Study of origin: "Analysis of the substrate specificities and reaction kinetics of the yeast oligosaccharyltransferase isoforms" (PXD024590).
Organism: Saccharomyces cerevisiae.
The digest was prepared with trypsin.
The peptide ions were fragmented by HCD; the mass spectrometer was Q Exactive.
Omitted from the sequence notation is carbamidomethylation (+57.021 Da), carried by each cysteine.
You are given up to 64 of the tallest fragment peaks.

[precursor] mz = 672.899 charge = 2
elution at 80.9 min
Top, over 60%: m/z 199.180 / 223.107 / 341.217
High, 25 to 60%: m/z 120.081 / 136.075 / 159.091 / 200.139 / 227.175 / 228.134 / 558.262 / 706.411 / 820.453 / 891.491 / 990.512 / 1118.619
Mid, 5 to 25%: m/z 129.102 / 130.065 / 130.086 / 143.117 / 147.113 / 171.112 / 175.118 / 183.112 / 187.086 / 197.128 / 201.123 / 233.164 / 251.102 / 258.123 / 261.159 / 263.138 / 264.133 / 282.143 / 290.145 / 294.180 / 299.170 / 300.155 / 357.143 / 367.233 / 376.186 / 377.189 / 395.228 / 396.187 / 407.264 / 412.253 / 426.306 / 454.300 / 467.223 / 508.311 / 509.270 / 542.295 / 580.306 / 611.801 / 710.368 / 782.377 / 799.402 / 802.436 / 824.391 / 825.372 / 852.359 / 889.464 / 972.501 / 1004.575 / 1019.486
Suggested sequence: IINLANPTTIFK
Match confidence: 99%
Not ruled out: none
Mods: none; Elemental formula: C63H105N15O17; Monoisotopic mass: 1343.7813 Da; Share of listed intensity explained: 57%; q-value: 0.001; From protein: mRNA export factor GLE2 (GLE2, P40066); Precursor neutral mass: 1343.783 Da; Residues the ladder does not order: P7-T8
Peak annotations: immonium F (120.081), y1-H2O (129.102), y1-NH3 (130.086), y1 (147.113), a2 (199.180), int IN-CO (200.139), b2 (227.175), int IN (228.134), int IF-CO (233.164), int IF (261.159), int PTT-H2O (282.143), y2 (294.180), int NLA (299.170), int PTT (300.155), b3 (341.217), y3 (407.264), int INLA (412.253), a4 (426.306), b4 (454.300), y4 (508.311), y6 (706.411), y7-H2O (802.436), y7 (820.453), y8 (891.491), y9 (1004.575), y10 (1118.619)